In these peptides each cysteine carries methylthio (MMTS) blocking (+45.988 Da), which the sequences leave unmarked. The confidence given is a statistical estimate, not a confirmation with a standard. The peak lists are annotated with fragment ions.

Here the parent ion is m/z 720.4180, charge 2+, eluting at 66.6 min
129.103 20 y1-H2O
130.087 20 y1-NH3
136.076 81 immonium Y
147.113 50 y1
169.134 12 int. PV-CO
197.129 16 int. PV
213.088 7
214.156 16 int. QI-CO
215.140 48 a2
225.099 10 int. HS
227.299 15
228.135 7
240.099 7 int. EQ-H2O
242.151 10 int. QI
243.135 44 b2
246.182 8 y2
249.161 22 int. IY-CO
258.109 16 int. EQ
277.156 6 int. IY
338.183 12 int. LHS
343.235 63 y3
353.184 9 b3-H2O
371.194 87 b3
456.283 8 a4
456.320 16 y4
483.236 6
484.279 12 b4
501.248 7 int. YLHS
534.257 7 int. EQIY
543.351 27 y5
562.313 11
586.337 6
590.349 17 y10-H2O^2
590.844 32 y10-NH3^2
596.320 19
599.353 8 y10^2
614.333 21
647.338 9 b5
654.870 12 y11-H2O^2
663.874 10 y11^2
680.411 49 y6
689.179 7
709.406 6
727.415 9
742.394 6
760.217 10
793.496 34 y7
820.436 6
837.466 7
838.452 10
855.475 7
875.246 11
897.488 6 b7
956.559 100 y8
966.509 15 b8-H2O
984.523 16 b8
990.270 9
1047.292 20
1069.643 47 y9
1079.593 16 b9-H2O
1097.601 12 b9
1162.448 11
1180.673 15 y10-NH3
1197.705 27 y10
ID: LEQIYLHSLPVK
Estimated confidence: 50%
Competing matches: IEQIYLHSLPVK 50%
Leucine and isoleucine cannot be told apart here.
Precursor neutral mass: 1438.821 Da

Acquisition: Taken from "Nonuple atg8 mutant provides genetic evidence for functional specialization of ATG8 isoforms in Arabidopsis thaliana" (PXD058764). Taxon: Arabidopsis thaliana. Sample conditions: strain: Col-0; material: seedlings, 7-day-old; extract: streptavidin pull-down of biotinylated proteins, on-bead trypsin digest. Proteolysis was carried out with trypsin. The instrument was Orbitrap Exploris 480, and the fragmentation method was HCD.